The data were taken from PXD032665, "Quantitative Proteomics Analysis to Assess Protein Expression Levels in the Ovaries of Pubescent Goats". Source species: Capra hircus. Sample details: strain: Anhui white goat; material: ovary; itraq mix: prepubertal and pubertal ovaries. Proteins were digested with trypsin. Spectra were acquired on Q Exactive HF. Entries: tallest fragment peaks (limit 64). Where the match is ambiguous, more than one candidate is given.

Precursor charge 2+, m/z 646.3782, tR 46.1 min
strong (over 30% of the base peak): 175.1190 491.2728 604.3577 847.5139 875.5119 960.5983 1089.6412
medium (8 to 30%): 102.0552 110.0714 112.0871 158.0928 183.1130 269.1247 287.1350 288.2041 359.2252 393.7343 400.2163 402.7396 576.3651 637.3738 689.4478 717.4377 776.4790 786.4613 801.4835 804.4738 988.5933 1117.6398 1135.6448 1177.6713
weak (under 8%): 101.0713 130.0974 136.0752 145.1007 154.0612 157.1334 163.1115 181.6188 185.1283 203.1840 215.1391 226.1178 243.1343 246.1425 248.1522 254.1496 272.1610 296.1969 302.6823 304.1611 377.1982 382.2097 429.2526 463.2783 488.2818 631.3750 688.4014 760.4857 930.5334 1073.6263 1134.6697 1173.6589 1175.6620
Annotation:
- imm E, 102.0552
- imm R-NH3, 112.0871
- y1-NH3, 158.0928
- y1, 175.1190
- int LSA-H2O, 254.1496
- int LSA, 272.1610
- y2, 288.2041
- y3-NH3, 400.2163
- y4, 488.2818
- a3, 576.3651
- b3, 604.3577
- precursor-H2O++, 637.3738
- y6, 688.4014
- a4, 689.4478
- b4, 717.4377
- a5, 776.4790
- b5-H2O, 786.4613
- b5, 804.4738
- a6, 847.5139
- b6, 875.5119
- a8, 1089.6412
- b8, 1117.6398
Potential peptides: {"[iTRAQ8plex]-TTPLSAEIR": "confident"}
Modifications: an iTRAQ 8-plex tag on the N-terminus; Molecular formula: C49[13C]7H98N15[15N]O18; Monoisotopic mass: 1290.7450 Da; Precursor error: -2.5 ppm; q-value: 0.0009; Source protein: Activator of transcription and developmental regulator AUTS2 (AUTS2, A0A452EW68); Residues: 1076-1084; Order taken from the database: T1-P3